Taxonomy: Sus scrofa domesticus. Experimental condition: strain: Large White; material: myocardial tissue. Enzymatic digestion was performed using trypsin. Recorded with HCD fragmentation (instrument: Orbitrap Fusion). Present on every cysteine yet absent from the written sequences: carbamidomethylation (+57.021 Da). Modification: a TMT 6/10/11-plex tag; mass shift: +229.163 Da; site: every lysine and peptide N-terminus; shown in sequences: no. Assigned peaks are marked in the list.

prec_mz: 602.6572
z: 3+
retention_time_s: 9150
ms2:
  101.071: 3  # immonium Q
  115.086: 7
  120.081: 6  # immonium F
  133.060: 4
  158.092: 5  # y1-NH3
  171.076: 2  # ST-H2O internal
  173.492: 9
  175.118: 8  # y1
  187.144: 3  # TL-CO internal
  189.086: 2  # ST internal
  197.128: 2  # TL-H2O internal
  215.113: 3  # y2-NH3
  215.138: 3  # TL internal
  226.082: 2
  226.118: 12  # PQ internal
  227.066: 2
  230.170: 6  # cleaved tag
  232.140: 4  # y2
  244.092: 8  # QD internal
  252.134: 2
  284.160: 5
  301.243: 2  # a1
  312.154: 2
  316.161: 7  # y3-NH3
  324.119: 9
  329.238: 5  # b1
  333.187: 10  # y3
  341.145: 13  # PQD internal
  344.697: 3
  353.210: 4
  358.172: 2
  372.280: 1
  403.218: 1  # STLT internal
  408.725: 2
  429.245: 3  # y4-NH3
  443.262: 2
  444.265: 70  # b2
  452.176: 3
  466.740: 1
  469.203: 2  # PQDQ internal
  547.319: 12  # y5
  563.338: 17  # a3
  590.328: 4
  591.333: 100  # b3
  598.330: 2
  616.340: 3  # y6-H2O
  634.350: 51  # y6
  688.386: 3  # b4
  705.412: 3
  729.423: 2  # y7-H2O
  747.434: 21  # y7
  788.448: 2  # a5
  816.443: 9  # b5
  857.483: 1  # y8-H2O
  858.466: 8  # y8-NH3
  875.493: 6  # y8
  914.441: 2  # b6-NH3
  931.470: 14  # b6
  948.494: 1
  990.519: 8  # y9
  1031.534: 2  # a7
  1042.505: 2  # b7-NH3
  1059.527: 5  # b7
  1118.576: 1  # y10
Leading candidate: VDFPQDQLSTLTGR (firm)
Mods: only the fixed ones
Chemical formula: C76[13C]4H129N20[15N]O26
Monoisotopic mass: 1804.9522 Da
Precursor error: -1.4 ppm
Matched intensity: 86%
Bond coverage: 12 of 13
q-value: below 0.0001
Observed mass: 1804.950 Da